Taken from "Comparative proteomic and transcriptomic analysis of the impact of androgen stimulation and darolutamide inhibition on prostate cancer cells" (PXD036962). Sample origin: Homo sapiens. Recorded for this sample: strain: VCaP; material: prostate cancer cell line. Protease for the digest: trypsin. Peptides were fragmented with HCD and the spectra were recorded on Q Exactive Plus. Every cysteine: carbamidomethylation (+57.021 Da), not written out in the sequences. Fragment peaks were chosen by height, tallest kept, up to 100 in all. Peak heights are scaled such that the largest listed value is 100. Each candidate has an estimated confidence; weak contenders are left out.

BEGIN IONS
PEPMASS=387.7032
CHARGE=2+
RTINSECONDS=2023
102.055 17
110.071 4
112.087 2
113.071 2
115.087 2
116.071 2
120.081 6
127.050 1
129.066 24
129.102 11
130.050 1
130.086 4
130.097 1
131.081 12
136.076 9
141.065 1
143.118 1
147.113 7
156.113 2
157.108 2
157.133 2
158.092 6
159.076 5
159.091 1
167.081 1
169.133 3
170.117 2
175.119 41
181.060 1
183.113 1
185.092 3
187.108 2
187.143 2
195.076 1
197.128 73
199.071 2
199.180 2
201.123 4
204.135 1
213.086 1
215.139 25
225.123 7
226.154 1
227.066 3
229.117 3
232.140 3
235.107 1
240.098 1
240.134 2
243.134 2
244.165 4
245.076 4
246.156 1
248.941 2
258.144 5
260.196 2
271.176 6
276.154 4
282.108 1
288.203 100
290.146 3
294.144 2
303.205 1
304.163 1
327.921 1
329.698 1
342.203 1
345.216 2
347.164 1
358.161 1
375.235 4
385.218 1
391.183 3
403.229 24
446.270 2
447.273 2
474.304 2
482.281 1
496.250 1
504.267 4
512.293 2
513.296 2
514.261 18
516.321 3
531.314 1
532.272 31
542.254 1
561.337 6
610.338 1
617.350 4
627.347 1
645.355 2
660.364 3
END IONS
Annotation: 102.055 (a1) | 129.102 (y1-H2O) | 130.086 (y1-NH3) | 147.113 (y1) | 215.139 (a2) | 225.123 (b2-H2O) | 243.134 (b2) | 258.144 (y2-H2O) | 276.154 (y2) | 514.261 (y5-H2O) | 532.272 (y5) | 627.347 (y6-H2O) | 645.355 (y6)
Matches:
1) ELNAAEK | likely
2) ELAQDAK | unlikely
Different peptides fit this precursor.
Observed mass: 773.392 Da